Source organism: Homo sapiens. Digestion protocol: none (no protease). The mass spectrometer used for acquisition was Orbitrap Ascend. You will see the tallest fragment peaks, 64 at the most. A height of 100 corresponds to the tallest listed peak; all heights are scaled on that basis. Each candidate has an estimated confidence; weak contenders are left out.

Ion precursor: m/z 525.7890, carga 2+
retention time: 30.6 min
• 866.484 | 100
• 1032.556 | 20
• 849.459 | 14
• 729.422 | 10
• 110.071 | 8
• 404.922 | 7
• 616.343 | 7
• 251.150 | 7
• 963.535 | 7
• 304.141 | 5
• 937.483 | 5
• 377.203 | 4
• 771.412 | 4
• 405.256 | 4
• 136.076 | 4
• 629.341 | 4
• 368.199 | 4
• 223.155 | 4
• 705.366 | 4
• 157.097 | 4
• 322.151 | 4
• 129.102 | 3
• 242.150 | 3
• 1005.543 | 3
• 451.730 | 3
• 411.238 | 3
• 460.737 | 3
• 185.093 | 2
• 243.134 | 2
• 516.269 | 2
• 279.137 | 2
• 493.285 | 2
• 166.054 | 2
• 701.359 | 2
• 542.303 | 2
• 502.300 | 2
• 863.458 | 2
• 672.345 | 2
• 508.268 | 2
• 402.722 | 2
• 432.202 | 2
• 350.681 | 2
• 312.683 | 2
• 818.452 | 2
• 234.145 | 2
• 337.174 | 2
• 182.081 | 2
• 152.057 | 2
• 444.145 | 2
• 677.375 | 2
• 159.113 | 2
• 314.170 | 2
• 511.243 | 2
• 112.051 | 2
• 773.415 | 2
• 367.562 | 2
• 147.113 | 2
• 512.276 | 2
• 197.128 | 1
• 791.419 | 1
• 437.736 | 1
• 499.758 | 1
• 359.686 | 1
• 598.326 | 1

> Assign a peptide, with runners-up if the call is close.
SPHLNKNQL
Confidence in the match: 0.99

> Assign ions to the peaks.
866.484 (y7); 849.459 (y7-NH3); 729.422 (y6); 110.071 (imm H); 616.343 (y5); 251.150 (int HL); 963.535 (y8); 304.141 (b3-H2O); 223.155 (int HL-CO); 157.097 (a2); 322.151 (b3); 242.150 (y2-H2O); 451.730 (b8-NH3²⁺); 185.093 (b2); 243.134 (y2-NH3); 502.300 (y4); 677.375 (b6); 773.415 (b7-H2O); 791.419 (b7)